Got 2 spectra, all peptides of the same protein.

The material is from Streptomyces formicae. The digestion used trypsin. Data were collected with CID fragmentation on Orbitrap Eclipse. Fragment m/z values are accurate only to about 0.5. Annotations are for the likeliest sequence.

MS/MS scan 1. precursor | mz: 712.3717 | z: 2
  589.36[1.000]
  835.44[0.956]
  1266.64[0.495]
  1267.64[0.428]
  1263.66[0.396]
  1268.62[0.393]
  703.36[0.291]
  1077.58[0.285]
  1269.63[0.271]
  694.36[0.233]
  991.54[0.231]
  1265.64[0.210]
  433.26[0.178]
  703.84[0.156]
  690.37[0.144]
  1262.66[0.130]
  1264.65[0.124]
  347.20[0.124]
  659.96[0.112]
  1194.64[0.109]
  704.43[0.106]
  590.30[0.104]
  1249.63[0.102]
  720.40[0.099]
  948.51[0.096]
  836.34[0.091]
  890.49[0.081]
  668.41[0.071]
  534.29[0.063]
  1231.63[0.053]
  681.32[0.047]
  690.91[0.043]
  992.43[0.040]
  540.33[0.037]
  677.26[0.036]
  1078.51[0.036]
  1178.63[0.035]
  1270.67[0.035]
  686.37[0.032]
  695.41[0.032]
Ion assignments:
347.20,y3 +TAR
589.36,y5 +IE
890.49,y8 +GED
991.54,y9 +T
433.26,b1 +(tmtpro)-Q
534.29,b2 +T
720.40,b4 +GE
835.44,b5 +D
948.51,b6 +I
1077.58,b7 +E
1178.63,b8 +T
1249.63,b9 +A
686.37,y6-18
1231.63,b9-18
590.30,y5 M+1
836.34,b5 M+1
992.43,y9 M+1
1078.51,b7 M+1
Sequence: (tmtpro)-QTGEDIETAR - 99%

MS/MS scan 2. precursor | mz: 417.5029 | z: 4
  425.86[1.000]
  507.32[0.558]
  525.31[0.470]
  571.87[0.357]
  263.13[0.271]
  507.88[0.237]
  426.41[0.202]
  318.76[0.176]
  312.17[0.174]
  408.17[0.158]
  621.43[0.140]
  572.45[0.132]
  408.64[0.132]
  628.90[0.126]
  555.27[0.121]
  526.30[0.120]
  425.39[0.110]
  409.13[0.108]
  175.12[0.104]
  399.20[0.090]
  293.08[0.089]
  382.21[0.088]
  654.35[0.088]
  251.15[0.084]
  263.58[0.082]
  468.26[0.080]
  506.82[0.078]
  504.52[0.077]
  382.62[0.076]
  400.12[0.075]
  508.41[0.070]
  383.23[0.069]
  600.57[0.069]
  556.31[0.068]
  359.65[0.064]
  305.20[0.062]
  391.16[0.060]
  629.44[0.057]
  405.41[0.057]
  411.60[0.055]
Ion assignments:
175.12,y1 +R
312.17,y2 +H
468.26,y4 +GV
525.31,y5 +G
263.13,y5(2+)
654.35,y6 +E
425.86,b2(2+) +(tmtpro)-LK(tmtpro)
507.32,b3(2+) +Y
571.87,b4(2+) +E
600.57,b5(2+) +G
628.90,b6(2+) +G
526.30,y5 M+1
Sequence: (tmtpro)-LK(tmtpro)YEGGVHR - 99%

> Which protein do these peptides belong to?
Peptide chain release factor 1 (prfA, A0A291QG51).

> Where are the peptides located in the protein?
QTGEDIETAR (53-62), LKYEGGVHR (178-186).

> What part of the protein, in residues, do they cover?
Of 358 residues, they cover 19 (5%).